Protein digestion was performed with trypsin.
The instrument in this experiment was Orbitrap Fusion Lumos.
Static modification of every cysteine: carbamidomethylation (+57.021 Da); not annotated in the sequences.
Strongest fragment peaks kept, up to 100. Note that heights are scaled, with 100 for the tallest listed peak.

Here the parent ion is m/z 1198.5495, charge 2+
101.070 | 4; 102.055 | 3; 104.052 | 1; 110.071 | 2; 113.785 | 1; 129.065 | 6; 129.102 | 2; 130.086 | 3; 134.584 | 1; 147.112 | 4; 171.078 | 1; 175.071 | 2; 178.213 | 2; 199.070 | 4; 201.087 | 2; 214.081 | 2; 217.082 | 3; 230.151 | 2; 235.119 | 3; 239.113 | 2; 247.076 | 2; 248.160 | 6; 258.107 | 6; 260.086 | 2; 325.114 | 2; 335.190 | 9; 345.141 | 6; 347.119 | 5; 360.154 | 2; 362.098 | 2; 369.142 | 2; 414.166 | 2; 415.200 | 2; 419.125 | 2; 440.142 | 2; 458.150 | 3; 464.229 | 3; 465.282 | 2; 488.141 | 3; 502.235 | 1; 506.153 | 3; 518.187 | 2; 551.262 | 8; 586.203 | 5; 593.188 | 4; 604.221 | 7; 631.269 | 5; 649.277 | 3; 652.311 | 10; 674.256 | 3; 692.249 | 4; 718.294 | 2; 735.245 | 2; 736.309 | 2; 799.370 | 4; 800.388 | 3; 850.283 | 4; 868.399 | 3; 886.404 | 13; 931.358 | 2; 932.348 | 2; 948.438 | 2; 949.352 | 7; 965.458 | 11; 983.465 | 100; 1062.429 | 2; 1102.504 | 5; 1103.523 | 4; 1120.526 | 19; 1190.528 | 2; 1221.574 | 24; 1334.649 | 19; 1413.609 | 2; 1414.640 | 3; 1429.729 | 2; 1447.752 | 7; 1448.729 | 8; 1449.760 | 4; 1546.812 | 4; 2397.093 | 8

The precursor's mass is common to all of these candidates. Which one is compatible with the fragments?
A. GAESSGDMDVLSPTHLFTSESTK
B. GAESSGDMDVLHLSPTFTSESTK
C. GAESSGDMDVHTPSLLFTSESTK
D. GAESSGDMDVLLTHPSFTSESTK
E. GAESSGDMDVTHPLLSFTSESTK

D = GAESSGDMDVLLTHPSFTSESTK. Looking at matched b and y ions, we get 17 for A, 17 for B, 15 for C, 22 for D and 16 for E.

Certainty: 0.99
Fragment annotation: 101.07 is a(2) | 102.06 is imm E | 104.05 is imm M | 110.07 is imm H | 129.07 is b(2) | 129.10 is y(1)-H2O | 130.09 is y(1)-NH3 | 147.11 is y(1) | 175.07 is int(SS) | 199.07 is int(ES-H2O) | 201.09 is int(AE) | 217.08 is int(ES) | 230.15 is y(2)-H2O | 235.12 is int(HP) | 239.11 is int(TH) | 247.08 is int(DM) | 248.16 is y(2) | 258.11 is b(3) | 260.09 is int(SGD) | 335.19 is y(3) | 345.14 is b(4) | 347.12 is int(SSGD) | 362.10 is int(DMD) | 414.17 is b(5)-H2O | 464.23 is y(4) | 465.28 is int(LLTH) | 551.26 is y(5) | 586.20 is b(7)-H2O | 604.22 is b(7) | 649.28 is int(PSFTSE) | 652.31 is y(6) | 735.25 is b(8) | 799.37 is y(7) | 850.28 is b(9) | 868.40 is y(8)-H2O | 886.40 is y(8) | 931.36 is b(10)-H2O | 949.35 is b(10) | 965.46 is y(9)-H2O | 983.47 is y(9) | 1062.43 is b(11) | 1102.50 is y(10)-H2O | 1120.53 is y(10) | 1221.57 is y(11) | 1334.65 is y(12) | 1413.61 is b(14) | 1429.73 is y(13)-H2O | 1447.75 is y(13) | 1546.81 is y(14)